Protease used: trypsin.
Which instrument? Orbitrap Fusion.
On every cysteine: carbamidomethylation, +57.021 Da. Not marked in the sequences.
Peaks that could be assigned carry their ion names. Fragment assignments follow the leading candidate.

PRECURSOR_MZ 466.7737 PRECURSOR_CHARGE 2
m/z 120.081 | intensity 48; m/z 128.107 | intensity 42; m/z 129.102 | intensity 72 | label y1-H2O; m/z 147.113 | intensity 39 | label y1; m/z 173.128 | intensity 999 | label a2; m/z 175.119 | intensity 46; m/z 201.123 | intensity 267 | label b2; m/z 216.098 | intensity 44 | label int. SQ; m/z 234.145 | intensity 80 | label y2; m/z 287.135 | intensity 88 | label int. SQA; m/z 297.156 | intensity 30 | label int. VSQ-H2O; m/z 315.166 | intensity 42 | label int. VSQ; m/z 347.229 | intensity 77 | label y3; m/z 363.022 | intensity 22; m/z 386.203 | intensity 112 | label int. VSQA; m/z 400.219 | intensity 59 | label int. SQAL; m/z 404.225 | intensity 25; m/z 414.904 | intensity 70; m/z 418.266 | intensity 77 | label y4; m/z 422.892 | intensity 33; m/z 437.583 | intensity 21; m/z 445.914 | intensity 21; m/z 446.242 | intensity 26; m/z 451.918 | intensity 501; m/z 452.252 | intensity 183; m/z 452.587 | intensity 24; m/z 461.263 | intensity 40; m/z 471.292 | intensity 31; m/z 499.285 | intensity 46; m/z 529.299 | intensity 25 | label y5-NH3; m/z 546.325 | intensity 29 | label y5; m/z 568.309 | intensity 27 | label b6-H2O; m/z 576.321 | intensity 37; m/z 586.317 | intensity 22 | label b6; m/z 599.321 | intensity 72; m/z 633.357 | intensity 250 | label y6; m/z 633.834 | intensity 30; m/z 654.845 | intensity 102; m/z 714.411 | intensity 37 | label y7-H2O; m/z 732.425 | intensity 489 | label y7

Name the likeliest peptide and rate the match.
  TVVSQALSK (confident)

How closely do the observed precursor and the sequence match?
A theoretical m/z of 466.7742 puts the error at -1.1 ppm.

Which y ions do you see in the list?
y1, y2, y3, y4, y5, y6 and y7.

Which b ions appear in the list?
b2 and b6.

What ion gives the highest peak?
mz=173.128; ion=a2; description=the first 2 residues (TV), charge 1+, minus CO